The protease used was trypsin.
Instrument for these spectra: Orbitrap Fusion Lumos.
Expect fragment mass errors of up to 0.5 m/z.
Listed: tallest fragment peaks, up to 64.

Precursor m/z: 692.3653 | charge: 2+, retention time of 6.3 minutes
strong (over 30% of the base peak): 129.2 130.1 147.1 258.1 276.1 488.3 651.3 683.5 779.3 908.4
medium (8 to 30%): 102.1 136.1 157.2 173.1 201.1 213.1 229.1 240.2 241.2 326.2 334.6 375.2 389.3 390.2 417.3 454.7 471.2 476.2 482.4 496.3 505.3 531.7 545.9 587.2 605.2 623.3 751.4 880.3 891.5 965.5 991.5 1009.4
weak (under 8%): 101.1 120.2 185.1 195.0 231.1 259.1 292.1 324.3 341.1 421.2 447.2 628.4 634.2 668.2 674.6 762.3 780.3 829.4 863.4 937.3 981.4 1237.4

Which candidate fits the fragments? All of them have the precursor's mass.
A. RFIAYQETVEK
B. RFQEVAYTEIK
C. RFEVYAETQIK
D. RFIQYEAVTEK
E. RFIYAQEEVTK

The answer is RFIAYQETVEK, option A.

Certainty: 0.99
Ions assigned:
258.1	y2-H2O
651.3	b5
779.3	b6
908.4	b7
488.3	b4
276.1	y2 or a2
147.1	y1
129.2	a1
683.5	prec-H2O++
454.7	b7++
375.2	y3
476.2	y4
417.3	b3
390.2	b6++
505.3	b8++
1009.4	b8
136.1	immonium Y
991.5	b8-H2O
891.5	b7-NH3
623.3	a5
389.3	a3
605.2	y5
326.2	b5++
531.7	y9-H2O++
587.2	y5-H2O
471.2	b4-NH3
751.4	a6
634.2	b5-NH3
762.3	b6-NH3
780.3	b6 isotope
120.2	immonium F
981.4	a8